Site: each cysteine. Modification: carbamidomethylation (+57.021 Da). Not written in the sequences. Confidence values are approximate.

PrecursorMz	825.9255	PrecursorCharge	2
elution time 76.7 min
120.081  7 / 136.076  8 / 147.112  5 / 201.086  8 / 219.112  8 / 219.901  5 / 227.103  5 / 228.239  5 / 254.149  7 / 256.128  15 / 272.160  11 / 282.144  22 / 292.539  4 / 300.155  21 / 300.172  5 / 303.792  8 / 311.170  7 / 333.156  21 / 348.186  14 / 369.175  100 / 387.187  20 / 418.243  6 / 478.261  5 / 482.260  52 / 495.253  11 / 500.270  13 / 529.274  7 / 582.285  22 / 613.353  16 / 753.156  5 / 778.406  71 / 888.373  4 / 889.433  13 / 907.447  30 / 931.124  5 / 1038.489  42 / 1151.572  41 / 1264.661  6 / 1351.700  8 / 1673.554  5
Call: [Acetyl]-ASVSILMEPVSFGGSK
Posterior probability: 99%
Mods: acetylation on the N-terminus | Monoisotopic mass: 1649.8335 Da | Mass error: +1.8 ppm | Share of listed intensity explained: 79% | Cleavages seen: 11 of 15 | Protein: Protein lifeguard 4-like (LOC116295617, A0A6P8HVI7) | Location: 2-17 | Order not fixed by the main ion series: A1-S2, P9-V10, G13-S15
Ion assignments: 120.081 = imm F; 147.112 = y1; 201.086 = b2; 227.103 = int(EP); 272.160 = a3; 282.144 = b3-H2O; 300.155 = b3; 348.186 = y4; 369.175 = b4-H2O; 387.187 = b4; 482.260 = b5-H2O; 495.253 = y5; 500.270 = b5; 582.285 = y6; 613.353 = b6; 778.406 = y8; 889.433 = y9-H2O; 907.447 = y9; 1038.489 = y10; 1151.572 = y11; 1264.661 = y12

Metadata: Sample from Actinia fragacea. Experimental condition: material: nematocysts; extract: SDT buffer protein extract, trypsin digest. Peptides were generated by digestion with trypsin. Tandem mass spectra were obtained on Q Exactive HF.